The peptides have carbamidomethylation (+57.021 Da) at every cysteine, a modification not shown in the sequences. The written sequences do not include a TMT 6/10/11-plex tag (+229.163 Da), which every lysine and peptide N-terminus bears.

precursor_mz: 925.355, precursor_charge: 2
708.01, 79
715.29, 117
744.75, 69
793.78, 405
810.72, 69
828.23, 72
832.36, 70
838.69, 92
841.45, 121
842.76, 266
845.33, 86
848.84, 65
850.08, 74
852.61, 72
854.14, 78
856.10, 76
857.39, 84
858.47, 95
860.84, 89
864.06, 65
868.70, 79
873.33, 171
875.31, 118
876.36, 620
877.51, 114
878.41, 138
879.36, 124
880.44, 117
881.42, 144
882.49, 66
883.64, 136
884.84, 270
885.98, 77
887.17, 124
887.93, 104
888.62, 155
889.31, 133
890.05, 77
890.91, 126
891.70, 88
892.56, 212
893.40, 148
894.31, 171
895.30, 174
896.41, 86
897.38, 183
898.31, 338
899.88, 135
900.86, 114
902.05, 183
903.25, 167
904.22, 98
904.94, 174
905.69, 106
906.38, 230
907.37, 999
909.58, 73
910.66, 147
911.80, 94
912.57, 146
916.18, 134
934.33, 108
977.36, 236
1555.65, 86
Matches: unidentified

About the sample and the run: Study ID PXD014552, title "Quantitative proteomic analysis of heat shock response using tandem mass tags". The sample originates from Saccharomyces cerevisiae. Sample details: run type: fraction series; method: TMT 2-plex, multinotch SPS-MS3, Orbitrap Fusion. MS2 resolution: low (0.5 m/z tolerance).